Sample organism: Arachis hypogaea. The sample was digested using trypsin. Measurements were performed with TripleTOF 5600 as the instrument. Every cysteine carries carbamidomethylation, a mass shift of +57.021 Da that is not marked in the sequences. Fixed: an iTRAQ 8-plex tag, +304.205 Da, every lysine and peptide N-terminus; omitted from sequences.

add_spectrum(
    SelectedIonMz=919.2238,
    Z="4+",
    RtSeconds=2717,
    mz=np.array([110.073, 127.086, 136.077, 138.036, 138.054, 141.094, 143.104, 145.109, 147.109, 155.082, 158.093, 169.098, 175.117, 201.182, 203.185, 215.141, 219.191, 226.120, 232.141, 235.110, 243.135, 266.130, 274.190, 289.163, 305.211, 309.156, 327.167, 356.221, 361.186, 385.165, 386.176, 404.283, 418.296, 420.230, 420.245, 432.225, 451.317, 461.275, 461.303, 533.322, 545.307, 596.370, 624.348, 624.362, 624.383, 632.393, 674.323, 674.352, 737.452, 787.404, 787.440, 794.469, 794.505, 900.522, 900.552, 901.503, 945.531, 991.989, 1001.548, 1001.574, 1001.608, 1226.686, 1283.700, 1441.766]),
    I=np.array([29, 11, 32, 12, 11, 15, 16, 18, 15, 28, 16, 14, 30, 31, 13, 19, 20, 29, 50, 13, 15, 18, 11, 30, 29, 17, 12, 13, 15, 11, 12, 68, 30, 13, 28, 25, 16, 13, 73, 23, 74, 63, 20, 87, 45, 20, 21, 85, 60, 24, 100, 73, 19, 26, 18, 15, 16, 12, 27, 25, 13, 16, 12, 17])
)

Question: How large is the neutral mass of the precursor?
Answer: 3672.866 Da, i.e. (m/z − 1.00728) × 4.

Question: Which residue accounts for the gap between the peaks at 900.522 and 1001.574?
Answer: Between the peaks lies a gap of 101.052, matching threonine (T), for which the residue mass is 101.048.

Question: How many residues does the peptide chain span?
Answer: Residue count: 31.

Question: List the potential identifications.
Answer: VGYIGPATDFNYDHQHLGTGPQTLLEIAEGR (firm, 99%)

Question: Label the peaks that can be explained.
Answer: 110.073 is imm. H; 127.086 is int. GP-28; 136.077 is imm. Y; 155.082 is int. GP; 158.093 is y1-17; 169.098 is int. PA; 175.117 is y1; 215.141 is int. TL; 226.120 is int. PQ; 232.141 is y2; 243.135 is int. LE; 309.156 is int. PQT-18; 327.167 is int. PQT; 356.221 is int. LLE; 361.186 is y3; 404.283 is b1; 432.225 is y4; 461.303 is b2; 545.307 is y5; 596.370 is a3; 624.362 is b3; 674.352 is y6; 737.452 is b4; 787.440 is y7; 794.469 is b5; 900.522 is y8; 991.989 is b15^2; 1001.574 is y9; 1226.686 is y11; 1283.700 is y12; 1441.766 is y14